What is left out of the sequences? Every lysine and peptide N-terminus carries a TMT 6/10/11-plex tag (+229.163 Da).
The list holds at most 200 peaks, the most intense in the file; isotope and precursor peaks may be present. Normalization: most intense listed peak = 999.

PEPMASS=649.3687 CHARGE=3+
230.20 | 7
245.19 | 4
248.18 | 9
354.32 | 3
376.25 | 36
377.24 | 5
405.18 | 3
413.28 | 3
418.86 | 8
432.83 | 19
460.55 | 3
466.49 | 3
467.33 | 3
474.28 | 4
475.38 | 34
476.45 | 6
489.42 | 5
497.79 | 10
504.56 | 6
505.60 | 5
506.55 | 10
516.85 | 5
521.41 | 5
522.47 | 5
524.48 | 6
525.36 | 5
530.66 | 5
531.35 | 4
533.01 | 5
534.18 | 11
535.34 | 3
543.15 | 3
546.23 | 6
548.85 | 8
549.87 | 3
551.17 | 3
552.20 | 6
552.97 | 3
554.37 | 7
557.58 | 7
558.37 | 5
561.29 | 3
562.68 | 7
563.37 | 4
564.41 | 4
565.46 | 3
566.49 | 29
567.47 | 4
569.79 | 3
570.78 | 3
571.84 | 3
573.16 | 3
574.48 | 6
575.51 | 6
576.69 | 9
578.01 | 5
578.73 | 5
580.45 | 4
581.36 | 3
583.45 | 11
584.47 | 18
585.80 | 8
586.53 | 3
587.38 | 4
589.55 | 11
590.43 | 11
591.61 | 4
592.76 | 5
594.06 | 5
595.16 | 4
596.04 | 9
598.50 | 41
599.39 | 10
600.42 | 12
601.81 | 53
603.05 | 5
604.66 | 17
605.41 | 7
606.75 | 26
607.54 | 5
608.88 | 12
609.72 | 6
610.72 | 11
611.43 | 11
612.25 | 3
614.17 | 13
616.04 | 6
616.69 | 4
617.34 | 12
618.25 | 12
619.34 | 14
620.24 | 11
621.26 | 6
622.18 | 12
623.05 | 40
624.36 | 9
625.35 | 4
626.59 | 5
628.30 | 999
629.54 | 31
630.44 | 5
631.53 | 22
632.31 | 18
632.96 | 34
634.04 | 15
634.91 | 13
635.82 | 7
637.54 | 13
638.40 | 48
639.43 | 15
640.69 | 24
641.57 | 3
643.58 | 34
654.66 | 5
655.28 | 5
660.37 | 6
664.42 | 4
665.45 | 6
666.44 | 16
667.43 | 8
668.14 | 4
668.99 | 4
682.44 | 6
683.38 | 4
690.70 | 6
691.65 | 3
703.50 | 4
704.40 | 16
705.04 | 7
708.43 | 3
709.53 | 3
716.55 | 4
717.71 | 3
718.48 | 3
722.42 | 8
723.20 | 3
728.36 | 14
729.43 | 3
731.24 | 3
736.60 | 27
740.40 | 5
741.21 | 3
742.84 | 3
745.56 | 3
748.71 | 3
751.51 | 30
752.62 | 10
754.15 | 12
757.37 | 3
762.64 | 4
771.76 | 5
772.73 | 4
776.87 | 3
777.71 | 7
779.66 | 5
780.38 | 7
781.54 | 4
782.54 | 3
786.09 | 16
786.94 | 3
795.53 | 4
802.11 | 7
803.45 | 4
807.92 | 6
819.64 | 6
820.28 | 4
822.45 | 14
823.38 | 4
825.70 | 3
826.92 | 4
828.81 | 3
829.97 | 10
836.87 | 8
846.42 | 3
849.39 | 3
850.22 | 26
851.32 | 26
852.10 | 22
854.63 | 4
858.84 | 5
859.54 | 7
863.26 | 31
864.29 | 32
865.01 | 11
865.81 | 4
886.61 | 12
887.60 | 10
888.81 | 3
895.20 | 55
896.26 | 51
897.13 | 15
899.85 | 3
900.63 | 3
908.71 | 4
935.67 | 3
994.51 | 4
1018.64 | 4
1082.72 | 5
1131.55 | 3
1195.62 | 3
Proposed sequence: YGREEM(+15.99)LALYVK
Conf.: fairly high, 90%
Calculated mass: 1945.0749 Da
Precursor error: +4.8 ppm
Intensity explained: 10%
Bond coverage: 4 of 11
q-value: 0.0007
Fragment annotation: y1+ 376.25, y1+ iso1 377.24, y2+ 475.38, y2+ iso1 476.45, b8++ 598.50, y3+ 638.40, y3+ iso1 639.43, prec-H2O+++ 643.58, b10++ 736.60, y4+ 751.51, y4+ iso1 752.62

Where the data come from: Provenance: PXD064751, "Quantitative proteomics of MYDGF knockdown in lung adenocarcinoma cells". The biological material was derived from Homo sapiens. Proteins were subjected to digestion with trypsin. MS/MS on Orbitrap Fusion Lumos, fragmentation by CID. MS2 resolution: low (0.5 m/z tolerance).